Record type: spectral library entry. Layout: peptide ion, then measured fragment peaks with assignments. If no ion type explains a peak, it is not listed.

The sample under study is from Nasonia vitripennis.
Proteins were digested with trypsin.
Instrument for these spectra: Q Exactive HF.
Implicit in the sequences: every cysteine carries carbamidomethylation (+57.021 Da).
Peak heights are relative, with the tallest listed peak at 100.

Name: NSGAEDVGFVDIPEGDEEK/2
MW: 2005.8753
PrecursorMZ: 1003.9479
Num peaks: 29
202.082 12 b2
258.145 3 y2-H2O
259.102 11 b3
313.113 3 b4-NH3
330.142 4 b4
373.135 4 GAED internal
442.155 4 b5-NH3
459.182 3 b5
556.197 3 b6-H2O
557.184 3 b6-NH3
574.209 10 b6
577.243 10 y5
655.266 4 b7-H2O
656.251 4 b7-NH3
673.279 4 b7
706.288 2 y6
730.302 2 b8
785.329 8 y7-H2O
803.339 100 y7
860.337 4 b9-NH3
877.365 3 b9
916.420 21 y8
1031.457 23 y9
1130.512 19 y10
1277.588 10 y11
1334.611 46 y12
1433.669 12 y13
1548.687 8 y14
1677.718 3 y15
ID confidence: 99%

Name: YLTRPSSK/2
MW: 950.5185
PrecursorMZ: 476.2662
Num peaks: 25
70.065 6 imm. P
84.081 22 imm. K-NH3
86.097 22 imm. L/I
129.102 30 y1-H2O
130.086 15 y1-NH3
136.076 100 imm. Y
147.112 25 y1
216.134 3 y2-H2O
234.144 8 y2
249.159 80 a2
277.154 12 b2
394.735 6 y7++
418.228 8 y4
467.260 14 p-H2O++
467.754 12 p-NH3++
534.299 8 b4
574.327 6 y5
657.363 9 y6-H2O
658.354 5 y6-NH3
675.377 64 y6
718.389 2 b6
771.440 2 y7-NH3
777.426 3 a7
788.463 19 y7
805.421 6 b7
ID confidence: 99%